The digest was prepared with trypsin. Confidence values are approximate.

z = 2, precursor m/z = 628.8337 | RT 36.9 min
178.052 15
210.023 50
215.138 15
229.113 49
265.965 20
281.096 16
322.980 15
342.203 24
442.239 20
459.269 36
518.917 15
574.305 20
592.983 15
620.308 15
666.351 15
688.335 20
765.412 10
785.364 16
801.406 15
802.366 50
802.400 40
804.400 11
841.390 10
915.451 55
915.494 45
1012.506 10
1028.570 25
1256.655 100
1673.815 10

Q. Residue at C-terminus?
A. It is arginine (R).

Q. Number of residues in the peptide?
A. The peptide is 11 residues long.

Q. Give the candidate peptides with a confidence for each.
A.
1. VEILNNDLGNR - 99%

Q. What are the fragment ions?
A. 459.27: y4, 574.31: y5 +D, 688.34: y6 +N, 802.37: y7 +N, 915.45: y8 +L, 342.20: b3 +VEI, 442.24: y4-NH3, 785.36: y7-NH3, 666.35: b6-NH3, 620.31: prec-NH3²⁺, 1256.66: prec

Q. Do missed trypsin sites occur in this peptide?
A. None present.

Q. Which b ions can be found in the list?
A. b3.

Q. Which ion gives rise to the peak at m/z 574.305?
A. m/z 574.305: y5, the last 5 residues (DLGNR), charge 1+.